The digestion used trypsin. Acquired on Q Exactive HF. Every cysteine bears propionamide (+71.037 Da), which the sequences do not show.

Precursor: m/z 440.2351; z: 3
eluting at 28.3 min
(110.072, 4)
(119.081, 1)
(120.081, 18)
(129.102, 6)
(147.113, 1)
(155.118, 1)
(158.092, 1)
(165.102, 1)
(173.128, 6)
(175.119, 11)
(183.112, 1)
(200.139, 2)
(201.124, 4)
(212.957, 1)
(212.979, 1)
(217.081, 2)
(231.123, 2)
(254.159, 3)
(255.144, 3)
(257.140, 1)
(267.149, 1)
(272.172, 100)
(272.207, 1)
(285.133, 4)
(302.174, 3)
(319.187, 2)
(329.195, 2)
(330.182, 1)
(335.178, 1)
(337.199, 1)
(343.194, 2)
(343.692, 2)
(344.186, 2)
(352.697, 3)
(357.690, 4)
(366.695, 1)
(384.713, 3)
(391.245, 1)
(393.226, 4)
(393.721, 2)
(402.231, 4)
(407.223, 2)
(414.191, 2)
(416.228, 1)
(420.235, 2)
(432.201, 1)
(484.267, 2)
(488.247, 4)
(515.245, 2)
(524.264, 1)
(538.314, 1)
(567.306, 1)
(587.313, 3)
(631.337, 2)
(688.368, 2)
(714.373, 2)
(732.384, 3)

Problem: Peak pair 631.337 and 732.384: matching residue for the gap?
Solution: gap=101.047; residue=threonine (T); residue mass=101.048

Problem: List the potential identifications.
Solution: AKHFFTVTDPR
Match confidence: confident, 99%

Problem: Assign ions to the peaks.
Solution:
110.072,imm. H
120.081,imm. F
158.092,y1-NH3
173.128,internal-TV-CO
175.119,y1
183.112,b2-NH3
200.139,b2
201.124,internal-TV
217.081,internal-TD
254.159,y2-H2O
255.144,y2-NH3
257.140,internal-HF-CO
272.172,y2
285.133,internal-HF
302.174,internal-TVT
319.187,b3-H2O
337.199,b3
357.690,b6-H2O^2
366.695,b6^2
407.223,b7-H2O^2
416.228,b7^2
432.201,internal-HFF
484.267,b4
488.247,y4
524.264,b9^2
587.313,y5
631.337,b5
688.368,y6
714.373,b6-H2O
732.384,b6

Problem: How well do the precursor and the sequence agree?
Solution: Calculated m/z 440.2349 implies an error of +0.4 ppm.